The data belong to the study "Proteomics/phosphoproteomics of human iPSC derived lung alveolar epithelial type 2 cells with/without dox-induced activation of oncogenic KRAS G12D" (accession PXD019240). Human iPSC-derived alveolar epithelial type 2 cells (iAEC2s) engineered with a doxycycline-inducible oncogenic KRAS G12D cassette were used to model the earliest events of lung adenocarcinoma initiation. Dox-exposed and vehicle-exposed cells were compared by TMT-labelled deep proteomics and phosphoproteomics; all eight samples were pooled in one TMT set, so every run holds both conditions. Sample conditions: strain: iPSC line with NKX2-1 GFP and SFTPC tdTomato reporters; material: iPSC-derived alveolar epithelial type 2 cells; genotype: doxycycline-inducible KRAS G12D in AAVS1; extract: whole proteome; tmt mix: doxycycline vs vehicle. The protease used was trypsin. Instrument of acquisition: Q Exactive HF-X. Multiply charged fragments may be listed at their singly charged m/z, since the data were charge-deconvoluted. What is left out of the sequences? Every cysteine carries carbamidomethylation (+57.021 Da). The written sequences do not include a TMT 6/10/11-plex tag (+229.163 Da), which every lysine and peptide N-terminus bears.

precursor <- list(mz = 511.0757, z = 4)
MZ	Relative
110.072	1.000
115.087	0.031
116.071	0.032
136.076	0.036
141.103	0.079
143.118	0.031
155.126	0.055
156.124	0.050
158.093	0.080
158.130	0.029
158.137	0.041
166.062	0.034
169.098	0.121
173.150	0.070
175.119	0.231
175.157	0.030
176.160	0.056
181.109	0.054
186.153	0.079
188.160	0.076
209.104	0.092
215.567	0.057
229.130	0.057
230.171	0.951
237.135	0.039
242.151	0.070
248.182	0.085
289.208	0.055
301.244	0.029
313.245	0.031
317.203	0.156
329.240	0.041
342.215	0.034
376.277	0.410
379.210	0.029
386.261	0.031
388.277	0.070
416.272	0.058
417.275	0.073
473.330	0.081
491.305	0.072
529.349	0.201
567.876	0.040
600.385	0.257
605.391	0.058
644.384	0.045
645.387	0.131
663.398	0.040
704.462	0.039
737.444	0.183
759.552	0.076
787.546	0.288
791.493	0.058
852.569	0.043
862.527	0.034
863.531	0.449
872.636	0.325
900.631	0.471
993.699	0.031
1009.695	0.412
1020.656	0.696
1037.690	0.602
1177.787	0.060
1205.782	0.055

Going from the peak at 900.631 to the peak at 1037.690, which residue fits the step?
The difference is 137.059, which corresponds to histidine (H), residue mass 137.059.

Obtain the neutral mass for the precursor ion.
Subtract 1.00728 from the m/z and multiply the result by 4: 2040.274 Da.

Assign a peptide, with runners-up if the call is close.
VKTLHPAVHAGILAR, 99%

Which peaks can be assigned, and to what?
{"110.072": "H immonium", "230.171": "whole tag", "1020.656": "b5-NH3", "1037.690": "b5", "900.631": "b4", "1009.695": "a5", "872.636": "a4", "787.546": "b3", "600.385": "y6", "175.119": "y1", "529.349": "y5", "737.444": "y7", "169.098": "int PA", "209.104": "int HA", "158.093": "y1-NH3", "141.103": "int PA-CO", "759.552": "a3", "242.151": "int AGI", "1177.787": "a7", "229.130": "y2-NH3", "1205.782": "b7", "181.109": "int HA-CO", "329.240": "b1", "567.876": "b6++", "237.135": "int VH", "342.215": "y3-NH3", "379.210": "int AVHA", "301.244": "a1"}

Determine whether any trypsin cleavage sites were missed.
Cleavage was missed after K2, for a total of 1.

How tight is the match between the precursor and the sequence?
By calculation the m/z is 511.0754, which means an error of +0.5 ppm.

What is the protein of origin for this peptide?
Bifunctional purine biosynthesis protein ATIC (ATIC, P31939), residues 65 to 79.